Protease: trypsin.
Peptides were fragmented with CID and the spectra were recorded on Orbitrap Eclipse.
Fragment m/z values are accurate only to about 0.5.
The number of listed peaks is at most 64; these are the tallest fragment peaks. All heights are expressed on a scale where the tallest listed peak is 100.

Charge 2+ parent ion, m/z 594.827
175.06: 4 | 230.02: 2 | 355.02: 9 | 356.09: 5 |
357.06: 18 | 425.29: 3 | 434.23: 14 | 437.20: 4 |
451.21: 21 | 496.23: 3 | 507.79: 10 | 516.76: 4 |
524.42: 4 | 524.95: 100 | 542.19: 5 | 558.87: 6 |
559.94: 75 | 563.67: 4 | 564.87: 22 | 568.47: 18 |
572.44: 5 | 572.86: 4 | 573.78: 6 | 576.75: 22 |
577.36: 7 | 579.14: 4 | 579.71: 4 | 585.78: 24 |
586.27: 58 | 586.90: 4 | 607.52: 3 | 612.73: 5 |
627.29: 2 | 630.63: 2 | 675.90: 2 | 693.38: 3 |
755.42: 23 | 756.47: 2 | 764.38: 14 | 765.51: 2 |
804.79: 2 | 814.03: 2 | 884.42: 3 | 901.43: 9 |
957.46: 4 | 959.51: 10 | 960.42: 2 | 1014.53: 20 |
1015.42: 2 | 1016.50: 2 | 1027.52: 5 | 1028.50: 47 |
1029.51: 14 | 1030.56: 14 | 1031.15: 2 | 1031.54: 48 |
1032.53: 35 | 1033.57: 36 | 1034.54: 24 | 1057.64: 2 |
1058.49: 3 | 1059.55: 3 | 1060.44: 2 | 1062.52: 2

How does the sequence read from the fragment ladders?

Precursor: m/z 594.827; charge: 2+; neutral mass: 1187.639 Da.

Series: y; read from: C-terminus; start: water plus a proton (19.018):
y1 175.06: +156.04 = R
y3 425.29: +250.23 = a gap consistent with H + L/I, or S + Y
y4 496.23: +70.94 = A
y5 627.29: +131.06 = M
y 755.42: +128.13 = a gap consistent with Q, or A + G
From the last y ion up to MH+: 433.23 = E with the terminal +304.21

b ladder, read from the N-terminal end, beginning with a proton (1.007):
b1 434.23: +433.22 = E with the terminal +304.21
b 693.38: +259.15 = a gap consistent with C(+57.02) + V, or M + Q
b 764.38: +71.00 = A
b 901.43: +137.05 = H
b 1014.53: +113.10 = L/I
Remainder from the last b ion to MH+ minus water: 156.11 = R

From these steps alone: [TMTpro]-E[gap 128.13]MAHLR. I and L are not distinguished.

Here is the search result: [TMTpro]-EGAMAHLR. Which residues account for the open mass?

128.13: GA, 128.059 by calculation
Its calculated mass is 1187.641 Da, and the precursor gives 1187.639.

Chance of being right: 0.99
Ions assigned:
y1	175.06
y3	425.29
b1	434.23
b6^2	451.21
y4	496.23
b7^2	507.79
precursor-H2O^2	586.27
y5	627.29
b4	693.38
y7	755.42
y7 iso1	756.47
b5	764.38
b5 iso1	765.51
b6-NH3	884.42
b6	901.43
b7	1014.53
b7 iso1	1015.42